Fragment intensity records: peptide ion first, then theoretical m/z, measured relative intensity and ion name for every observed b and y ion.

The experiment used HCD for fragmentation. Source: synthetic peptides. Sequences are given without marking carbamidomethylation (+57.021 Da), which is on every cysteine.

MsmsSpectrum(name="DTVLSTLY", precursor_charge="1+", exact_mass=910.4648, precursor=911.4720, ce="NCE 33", peaks={182.081: (41, "y(1)"), 217.082: (189, "b(2)"), 295.165: (162, "y(2)"), 316.150: (1000, "b(3)"), 429.234: (716, "b(4)"), 483.245: (14, "y(4)"), 516.266: (81, "b(5)"), 617.314: (41, "b(6)")})

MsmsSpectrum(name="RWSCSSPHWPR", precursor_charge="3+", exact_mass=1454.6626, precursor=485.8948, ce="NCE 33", peaks={175.119: (380, "y(1)"), 272.172: (550, "y(2)"), 295.629: (20, "b(4)^2+"), 298.159: (410, "y(4)^2+"), 343.188: (70, "b(2)"), 346.685: (480, "y(5)^2+"), 390.201: (30, "y(6)^2+"), 430.220: (180, "b(3)"), 458.251: (1000, "y(3)"), 499.717: (210, "b(8)^2+"), 590.250: (200, "b(4)"), 592.756: (50, "b(9)^2+"), 595.310: (620, "y(4)"), 641.283: (20, "b(10)^2+"), 650.288: (50, "y(10)^2+"), 677.282: (230, "b(5)"), 692.363: (700, "y(5)"), 764.314: (620, "b(6)"), 779.395: (70, "y(6)"), 861.367: (20, "b(7)"), 866.427: (70, "y(7)"), 998.426: (60, "b(8)"), 1113.489: (30, "y(9)")})

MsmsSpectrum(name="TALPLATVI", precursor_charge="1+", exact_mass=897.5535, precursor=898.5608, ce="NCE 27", peaks={173.092: (50, "b(2)"), 286.176: (80, "b(3)"), 383.229: (400, "b(4)"), 496.313: (130, "b(5)"), 567.350: (310, "b(6)"), 613.392: (1000, "y(6)"), 668.398: (200, "b(7)"), 726.476: (80, "y(7)"), 767.466: (100, "b(8)")})

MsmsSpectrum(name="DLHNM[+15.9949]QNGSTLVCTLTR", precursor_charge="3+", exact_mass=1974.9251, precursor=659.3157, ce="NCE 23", peaks={175.119: (49, "y(1)"), 276.167: (98, "y(2)"), 325.668: (98, "y(5)^2+"), 375.202: (122, "y(6)^2+"), 389.251: (49, "y(3)"), 431.744: (49, "y(7)^2+"), 435.182: (49, "b(7)^2+"), 463.693: (195, "b(8)^2+"), 482.268: (73, "y(8)^2+"), 490.298: (195, "y(4)"), 507.209: (98, "b(9)^2+"), 557.733: (98, "b(10)^2+"), 614.275: (122, "b(11)^2+"), 650.329: (1000, "y(5)"), 663.809: (122, "b(12)^2+"), 749.397: (756, "y(6)"), 755.314: (49, "b(6)"), 862.482: (268, "y(7)"), 926.378: (98, "b(8)"), 963.529: (195, "y(8)"), 1013.411: (73, "b(9)"), 1050.561: (49, "y(9)"), 1107.583: (49, "y(10)"), 1114.458: (122, "b(10)"), 1227.542: (98, "b(11)"), 1326.611: (24, "b(12)")})

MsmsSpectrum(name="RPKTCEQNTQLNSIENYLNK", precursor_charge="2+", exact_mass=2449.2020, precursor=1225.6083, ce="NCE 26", peaks={254.161: (500, "b(2)"), 651.346: (500, "y(5)"), 780.389: (500, "y(6)"), 1038.992: (500, "b(17)^2+"), 1095.534: (1000, "b(18)^2+"), 1152.556: (500, "b(19)^2+")})

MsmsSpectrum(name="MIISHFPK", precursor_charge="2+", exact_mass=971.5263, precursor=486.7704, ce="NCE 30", peaks={147.113: (50, "y(1)"), 244.166: (170, "y(2)"), 245.132: (370, "b(2)"), 308.166: (10, "y(5)^2+"), 358.216: (20, "b(3)"), 364.708: (120, "y(6)^2+"), 391.234: (160, "y(3)"), 421.250: (110, "y(7)^2+"), 528.293: (80, "y(4)"), 582.307: (30, "b(5)"), 615.325: (370, "y(5)"), 728.409: (1000, "y(6)"), 841.493: (230, "y(7)")})

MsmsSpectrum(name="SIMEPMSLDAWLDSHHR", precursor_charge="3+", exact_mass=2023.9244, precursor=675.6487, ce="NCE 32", peaks={175.119: (160, "y(1)"), 201.123: (570, "b(2)"), 225.122: (20, "y(3)^2+"), 268.638: (20, "y(4)^2+"), 312.178: (140, "y(2)"), 332.164: (130, "b(3)"), 449.237: (60, "y(3)"), 461.206: (40, "b(4)"), 475.733: (20, "y(7)^2+"), 511.252: (60, "y(8)^2+"), 536.269: (290, "y(4)"), 568.765: (70, "y(9)^2+"), 625.307: (50, "y(10)^2+"), 651.296: (230, "y(5)"), 668.823: (270, "y(11)^2+"), 734.344: (130, "y(12)^2+"), 764.380: (250, "y(6)"), 782.870: (1000, "y(13)^2+"), 847.391: (70, "y(14)^2+"), 912.911: (150, "y(15)^2+"), 950.459: (230, "y(7)"), 1021.496: (200, "y(8)"), 1136.523: (200, "y(9)"), 1249.607: (70, "y(10)"), 1336.639: (130, "y(11)"), 1467.680: (30, "y(12)"), 1564.733: (30, "y(13)")})

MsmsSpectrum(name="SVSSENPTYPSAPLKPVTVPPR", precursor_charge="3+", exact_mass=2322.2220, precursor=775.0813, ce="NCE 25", peaks={187.108: (160, "b(2)"), 274.140: (70, "b(3)"), 369.224: (40, "y(3)"), 383.235: (10, "y(7)^2+"), 447.282: (20, "y(8)^2+"), 490.214: (40, "b(5)"), 552.350: (50, "y(10)^2+"), 587.869: (20, "y(11)^2+"), 604.257: (70, "b(6)"), 679.911: (620, "y(13)^2+"), 761.443: (100, "y(14)^2+"), 765.462: (110, "y(7)"), 811.967: (70, "y(15)^2+"), 860.493: (1000, "y(16)^2+"), 917.515: (360, "y(17)^2+"), 965.421: (30, "b(9)"), 982.036: (70, "y(18)^2+"), 1025.552: (130, "y(19)^2+"), 1026.536: (60, "b(20)^2+"), 1062.474: (40, "b(10)"), 1069.068: (310, "y(20)^2+"), 1103.693: (40, "y(10)"), 1358.815: (60, "y(13)")})